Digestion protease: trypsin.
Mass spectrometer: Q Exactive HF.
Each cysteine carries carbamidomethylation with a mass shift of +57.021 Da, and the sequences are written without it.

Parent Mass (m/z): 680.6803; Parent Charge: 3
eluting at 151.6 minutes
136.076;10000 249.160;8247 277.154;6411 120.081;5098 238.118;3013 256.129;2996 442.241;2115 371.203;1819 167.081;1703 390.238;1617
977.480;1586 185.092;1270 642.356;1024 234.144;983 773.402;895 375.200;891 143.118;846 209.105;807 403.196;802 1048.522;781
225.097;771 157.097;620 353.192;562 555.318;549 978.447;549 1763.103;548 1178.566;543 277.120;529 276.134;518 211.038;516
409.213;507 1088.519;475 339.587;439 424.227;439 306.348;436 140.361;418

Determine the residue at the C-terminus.
That is lysine (K).

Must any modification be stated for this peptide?
No, none to report.

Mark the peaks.
234.144 -> y2 | 371.203 -> y3 | 442.241 -> y4 | 555.318 -> y5 | 642.356 -> y6 | 773.402 -> y7 | 977.480 -> y9 | 1048.522 -> y10 | 277.154 -> b2 | 390.238 -> b3 | 353.192 -> y3-18 | 424.227 -> y4-18 | 249.160 -> a2 | 157.097 -> PS-28 internal | 167.081 -> PS-18 internal | 185.092 -> PS internal | 209.105 -> AH internal | 225.097 -> HS internal | 238.118 -> APS-18 internal | 256.129 -> APS internal | 276.134 -> AGF internal | 277.120 -> FE internal | 403.196 -> PSAF internal | 120.081 -> imm(F) | 136.076 -> imm(Y)

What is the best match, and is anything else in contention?
IYLAPSAFEAGFMSIAHSK - near certain

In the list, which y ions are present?
y2, y3, y4, y5, y6, y7, y9 and y10.

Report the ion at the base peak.
You are looking at imm(Y) at m/z 136.076, which corresponds to the immonium ion of tyrosine.

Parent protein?
Glutamate-1-semialdehyde 2,1-aminomutase (hemL, B4EUE1, Proteus mirabilis), residues 391 to 409.

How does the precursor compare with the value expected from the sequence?
+0.2 ppm, based on a calculated m/z of 680.6802.